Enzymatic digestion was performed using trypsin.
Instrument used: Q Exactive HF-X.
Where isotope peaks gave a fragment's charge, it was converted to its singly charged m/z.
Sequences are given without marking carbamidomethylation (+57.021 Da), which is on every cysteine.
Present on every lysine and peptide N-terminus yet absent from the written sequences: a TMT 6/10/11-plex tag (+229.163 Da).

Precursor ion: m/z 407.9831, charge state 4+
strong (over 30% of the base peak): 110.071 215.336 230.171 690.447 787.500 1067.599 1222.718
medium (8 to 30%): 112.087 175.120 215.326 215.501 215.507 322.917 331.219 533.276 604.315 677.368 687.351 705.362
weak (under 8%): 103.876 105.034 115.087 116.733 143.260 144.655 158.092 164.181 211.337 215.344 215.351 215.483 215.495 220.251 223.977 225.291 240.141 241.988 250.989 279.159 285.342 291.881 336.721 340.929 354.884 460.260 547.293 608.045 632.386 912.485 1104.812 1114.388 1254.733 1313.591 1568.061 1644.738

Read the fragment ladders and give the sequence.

Precursor: m/z 407.9831; charge: 4+; neutral mass: 1627.903 Da.

The y ladder begins at 19.018 (water plus a proton) and is read from the C-terminus:
y1 175.120: +156.102 = R
y(n) 690.447: +515.327 = residues not identified by this step
y(n) 787.500: +97.053 = P
End of the y ladder to MH+: 841.41 = residues not identified by this step

Reading from the N-terminal end, the b series starts at a proton (1.007):
b1 331.219: +330.212 = T with the terminal +229.16
b2 460.260: +129.041 = E
b3 547.293: +87.033 = S
b4 604.315: +57.022 = G
b5 705.362: +101.047 = T

Given the precursor mass, the b ion at 705.362 and the y ion at 787.500 break bonds that are 137.06 apart: H

So far the sequence reads TESGTHP[515.327]R, with masses in place of the unread parts.

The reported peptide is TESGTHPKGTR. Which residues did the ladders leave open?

515.327: K(+229.16)GT, 515.327 by calculation
Peptide mass: 1627.905 Da (calculated).

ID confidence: 99%
Ions assigned:
- 110.07: immonium H
- 112.09: immonium R-NH3
- 158.09: y1-NH3
- 175.12: y1
- 230.17: intact tag
- 331.22: b1
- 336.72: y4-H2O(2+)
- 460.26: b2
- 547.29: b3
- 604.32: b4
- 677.37: a5
- 687.35: b5-H2O
- 690.45: y4
- 705.36: b5
- 787.50: y5